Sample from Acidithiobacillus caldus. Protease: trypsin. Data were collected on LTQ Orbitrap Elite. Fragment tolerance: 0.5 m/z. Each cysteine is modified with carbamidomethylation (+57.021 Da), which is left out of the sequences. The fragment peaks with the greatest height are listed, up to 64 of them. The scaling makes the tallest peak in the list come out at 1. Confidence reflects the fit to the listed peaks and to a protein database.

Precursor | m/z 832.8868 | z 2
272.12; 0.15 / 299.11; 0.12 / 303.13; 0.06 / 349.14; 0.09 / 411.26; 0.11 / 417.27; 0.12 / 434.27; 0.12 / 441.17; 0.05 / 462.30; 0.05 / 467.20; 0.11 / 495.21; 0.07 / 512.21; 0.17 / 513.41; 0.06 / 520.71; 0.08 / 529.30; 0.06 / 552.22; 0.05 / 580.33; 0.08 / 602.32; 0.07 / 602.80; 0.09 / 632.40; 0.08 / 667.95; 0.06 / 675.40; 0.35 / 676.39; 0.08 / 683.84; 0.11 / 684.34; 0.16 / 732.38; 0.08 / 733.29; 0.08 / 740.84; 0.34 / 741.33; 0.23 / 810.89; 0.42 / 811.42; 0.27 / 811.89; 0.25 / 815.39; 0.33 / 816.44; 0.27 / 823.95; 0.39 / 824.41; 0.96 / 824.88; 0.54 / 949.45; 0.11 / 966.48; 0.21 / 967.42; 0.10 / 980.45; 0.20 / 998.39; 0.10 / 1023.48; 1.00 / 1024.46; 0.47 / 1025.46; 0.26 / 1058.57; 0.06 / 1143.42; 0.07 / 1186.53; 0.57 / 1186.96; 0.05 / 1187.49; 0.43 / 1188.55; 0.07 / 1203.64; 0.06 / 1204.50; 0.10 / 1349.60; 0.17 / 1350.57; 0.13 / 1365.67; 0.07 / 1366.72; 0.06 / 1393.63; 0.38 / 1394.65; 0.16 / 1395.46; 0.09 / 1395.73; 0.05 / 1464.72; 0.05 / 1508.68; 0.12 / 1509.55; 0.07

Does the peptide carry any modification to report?
None to report.

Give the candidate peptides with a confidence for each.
{"IANYYGCMYTRPR": "99%"}

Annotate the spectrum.
1023.48: y8-NH3, 1186.53: y9-NH3, 1024.46: y8-NH3 iso1, 823.95: parent-H2O^2, 1393.63: b11, 740.84: y11^2, 966.48: y7-NH3, 1349.60: y10-NH3, 1394.65: b11 iso1, 272.12: y2, 1350.57: y10-NH3 iso1, 299.11: b3, 434.27: a4, 683.84: y10^2, 411.26: y3-NH3, 967.42: y7-NH3 iso1, 520.71: y8^2, 602.32: y9^2, 1365.67: a11, 529.30: y4, 1203.64: y9, 462.30: b4

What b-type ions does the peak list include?
b3, b4 and b11.